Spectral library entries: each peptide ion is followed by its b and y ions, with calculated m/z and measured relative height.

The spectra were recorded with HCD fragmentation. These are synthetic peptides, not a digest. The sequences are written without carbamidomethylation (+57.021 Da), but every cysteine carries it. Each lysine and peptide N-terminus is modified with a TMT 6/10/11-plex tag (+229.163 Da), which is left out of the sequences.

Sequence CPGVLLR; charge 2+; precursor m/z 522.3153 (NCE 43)
175.119 100 y1
288.203 8 y2
390.201 75 b1
401.287 6 y3
487.254 1 b2
500.355 2 y4
544.275 46 b3
557.377 5 y5
643.344 67 b4
654.430 44 y6
756.428 22 b5

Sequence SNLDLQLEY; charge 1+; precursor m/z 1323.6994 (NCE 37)
317.202 9 b1
431.245 21 b2
544.329 10 b3
659.356 100 b4
772.440 19 b5
900.499 20 b6
1013.583 3 b7
1142.625 1 b8

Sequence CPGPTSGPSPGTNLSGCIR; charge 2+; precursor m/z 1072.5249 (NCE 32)
175.119 9 y1
288.203 2 y2
390.201 100 b1
487.254 2 b2
505.255 5 y4
544.275 13 b3
592.287 6 y5
705.371 4 y6
742.376 7 b5
800.891 10 y16^2
819.414 3 y7
829.408 15 b6
877.928 83 y18^2
886.429 9 b7
977.483 2 y9
1070.514 11 b9
1074.536 18 y10
1161.568 2 y11
1258.621 9 y12
1315.642 10 y13
1402.674 4 y14
1754.849 14 y18